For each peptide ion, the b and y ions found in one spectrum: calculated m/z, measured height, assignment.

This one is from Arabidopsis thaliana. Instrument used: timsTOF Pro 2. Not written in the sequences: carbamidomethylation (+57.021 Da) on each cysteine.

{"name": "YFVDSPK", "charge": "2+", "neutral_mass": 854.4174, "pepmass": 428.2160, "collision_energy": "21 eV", "mz_array": [244.166, 311.139, 331.198, 446.225, 545.293, 692.361], "intensity_array": [85, 75, 92, 83, 92, 100], "annotation": ["y2", "b2", "y3", "y4", "y5", "y6"]}

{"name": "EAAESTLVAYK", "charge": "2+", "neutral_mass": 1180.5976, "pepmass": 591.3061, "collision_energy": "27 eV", "mz_array": [310.176, 381.213, 480.282, 488.199, 593.366, 694.413, 781.445, 910.488, 981.525, 1052.562], "intensity_array": [55, 78, 35, 46, 29, 55, 100, 81, 58, 33], "annotation": ["y2", "y3", "y4", "b5", "y5", "y6", "y7", "y8", "y9", "y10"]}

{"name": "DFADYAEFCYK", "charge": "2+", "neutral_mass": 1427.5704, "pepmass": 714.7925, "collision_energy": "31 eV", "mz_array": [263.103, 334.140, 449.167, 470.207, 617.275, 683.267, 746.318, 817.355, 959.378, 980.418, 1095.445, 1166.482], "intensity_array": [84, 73, 57, 38, 100, 45, 37, 31, 59, 35, 46, 20], "annotation": ["b2", "b3", "b4", "y3", "y4", "b6", "y5", "y6", "b8", "y7", "y8", "y9"]}

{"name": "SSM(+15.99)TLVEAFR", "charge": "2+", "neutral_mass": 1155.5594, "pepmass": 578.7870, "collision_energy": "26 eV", "mz_array": [423.154, 522.267, 621.336, 835.387, 835.467, 982.503], "intensity_array": [98, 100, 77, 98, 86, 11], "annotation": ["b4", "y4", "y5", "b8", "y7", "y8"]}

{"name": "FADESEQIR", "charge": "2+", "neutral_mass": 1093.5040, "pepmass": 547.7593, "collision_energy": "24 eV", "mz_array": [334.140, 416.262, 545.304, 632.336, 679.257, 761.379, 876.406, 947.443], "intensity_array": [100, 58, 61, 71, 41, 71, 27, 63], "annotation": ["b3", "y3", "y4", "y5", "b6", "y6", "y7", "y8"]}

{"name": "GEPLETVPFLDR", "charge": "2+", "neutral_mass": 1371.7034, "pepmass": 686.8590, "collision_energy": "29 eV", "mz_array": [526.251, 627.298, 647.351, 726.367, 746.420, 847.467, 976.510, 1089.594], "intensity_array": [100, 8, 56, 20, 81, 30, 19, 38], "annotation": ["b5", "b6", "y5", "b7", "y6", "y7", "y8", "y9"]}

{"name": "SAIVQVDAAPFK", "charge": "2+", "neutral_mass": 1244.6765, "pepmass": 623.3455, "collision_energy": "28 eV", "mz_array": [272.160, 371.229, 391.234, 533.308, 598.356, 648.335, 747.404, 855.457, 875.462, 974.531, 1087.615], "intensity_array": [42, 41, 43, 49, 20, 100, 45, 53, 32, 32, 31], "annotation": ["b3", "b4", "y3", "y5", "b6", "y6", "y7", "b9", "y8", "y9", "y10"]}

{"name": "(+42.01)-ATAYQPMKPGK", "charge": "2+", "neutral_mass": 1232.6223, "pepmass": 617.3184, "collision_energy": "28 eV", "mz_array": [286.140, 301.187, 429.282, 449.203, 577.262, 657.375, 785.434, 948.497, 1019.534], "intensity_array": [49, 59, 31, 57, 52, 100, 41, 43, 41], "annotation": ["b3", "y3", "y4", "b4", "b5", "y6", "y7", "y8", "y9"]}

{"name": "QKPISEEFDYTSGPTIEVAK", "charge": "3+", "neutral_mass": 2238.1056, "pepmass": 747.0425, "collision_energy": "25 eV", "mz_array": [379.226, 407.737, 446.261, 501.777, 583.309, 619.290, 660.393, 669.814, 713.330, 757.445, 812.415, 814.467, 901.499, 961.955, 991.983, 1002.547, 1011.489, 1074.510, 1338.621], "intensity_array": [90, 44, 21, 70, 36, 52, 36, 64, 100, 35, 28, 33, 28, 26, 52, 20, 37, 36, 23], "annotation": ["y7^2", "y8^2", "y4", "y10^2", "y11^2", "b10^2", "y6", "b11^2", "b12^2", "y7", "b7", "y8", "y9", "b17^2", "y18^2", "y10", "b18^2", "b9", "b11"]}

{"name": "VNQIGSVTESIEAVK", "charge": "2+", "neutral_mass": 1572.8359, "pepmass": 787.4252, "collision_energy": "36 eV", "mz_array": [214.119, 342.177, 455.261, 559.345, 646.377, 698.383, 775.420, 876.467, 975.536, 1015.505, 1062.568, 1119.589, 1232.673, 1360.732], "intensity_array": [100, 68, 77, 71, 76, 48, 55, 66, 58, 41, 66, 55, 40, 45], "annotation": ["b2", "b3", "b4", "y5", "y6", "b7", "y7", "y8", "y9", "b10", "y10", "y11", "y12", "y13"]}

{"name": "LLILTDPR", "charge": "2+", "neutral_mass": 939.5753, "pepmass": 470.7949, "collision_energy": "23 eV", "mz_array": [227.175, 272.172, 488.246, 601.330, 714.414], "intensity_array": [64, 100, 61, 19, 70], "annotation": ["b2", "y2", "y4", "y5", "y6"]}

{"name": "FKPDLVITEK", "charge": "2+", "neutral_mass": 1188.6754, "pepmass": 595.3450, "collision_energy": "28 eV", "mz_array": [276.171, 377.203, 490.287, 589.356, 601.334, 702.440, 813.487, 817.467, 914.519, 914.535, 1042.614, 1043.577], "intensity_array": [44, 39, 27, 42, 38, 56, 18, 14, 100, 65, 25, 27], "annotation": ["b2", "y3", "y4", "y5", "b5", "y6", "b7", "y7", "y8", "b8", "y9", "b9"]}

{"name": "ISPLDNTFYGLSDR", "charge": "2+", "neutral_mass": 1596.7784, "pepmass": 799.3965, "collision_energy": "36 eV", "mz_array": [547.283, 710.347, 741.378, 857.415, 1072.506, 1187.533, 1397.670], "intensity_array": [84, 87, 46, 100, 68, 85, 54], "annotation": ["y5", "y6", "b7", "y7", "y9", "y10", "y12"]}

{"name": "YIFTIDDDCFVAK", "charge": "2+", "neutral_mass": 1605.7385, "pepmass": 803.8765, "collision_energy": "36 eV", "mz_array": [277.155, 424.223, 525.271, 624.317, 854.371, 969.398, 1082.482, 1183.530, 1290.535, 1330.598], "intensity_array": [21, 75, 100, 95, 71, 77, 57, 36, 37, 60], "annotation": ["b2", "b3", "b4", "y5", "y7", "y8", "y9", "y10", "b10", "y11"]}